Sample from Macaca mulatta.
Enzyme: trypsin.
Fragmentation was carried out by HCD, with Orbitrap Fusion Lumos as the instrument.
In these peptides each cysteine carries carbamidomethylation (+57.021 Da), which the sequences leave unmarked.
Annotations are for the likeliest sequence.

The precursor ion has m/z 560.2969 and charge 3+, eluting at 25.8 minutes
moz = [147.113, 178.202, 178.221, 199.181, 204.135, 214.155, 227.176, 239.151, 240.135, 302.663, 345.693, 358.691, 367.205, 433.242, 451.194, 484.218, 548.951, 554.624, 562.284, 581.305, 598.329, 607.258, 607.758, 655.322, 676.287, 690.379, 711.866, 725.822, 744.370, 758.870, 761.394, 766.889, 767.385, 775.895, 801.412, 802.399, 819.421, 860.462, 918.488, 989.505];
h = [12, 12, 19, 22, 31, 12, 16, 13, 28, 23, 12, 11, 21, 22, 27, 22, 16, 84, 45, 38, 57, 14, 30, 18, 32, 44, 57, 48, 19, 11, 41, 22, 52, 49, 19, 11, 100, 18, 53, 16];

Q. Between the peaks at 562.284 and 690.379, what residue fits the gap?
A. With a residue mass of 128.095, lysine (K) matches the gap of 128.095.

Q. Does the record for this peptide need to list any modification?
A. None to report.

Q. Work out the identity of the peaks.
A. {"147.113": "y1", "204.135": "y2", "433.242": "y4", "562.284": "y5", "690.379": "y6", "345.693": "y6^2+", "819.421": "y7", "918.488": "y8", "655.322": "y11^2+", "711.866": "y12^2+", "775.895": "y13^2+", "598.329": "b5", "761.394": "b6", "860.462": "b7", "989.505": "b8", "766.889": "b13^2+", "801.412": "y7-18", "802.399": "y7-17", "767.385": "y13-17^2+", "239.151": "b2-18", "240.135": "b2-17", "581.305": "b5-17", "744.370": "b6-17", "554.624": "precursor-17^3+"}

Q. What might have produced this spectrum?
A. KQINNYVEKETQGK
Confidence: confident
Other contenders: none

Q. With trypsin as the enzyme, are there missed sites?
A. Cleavage was missed after K1 and K9, for a total of 2.

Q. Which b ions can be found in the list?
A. b5, b6, b7, b8 and b13.

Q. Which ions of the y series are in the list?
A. y1, y2, y4, y5, y6, y7, y8, y11, y12 and y13.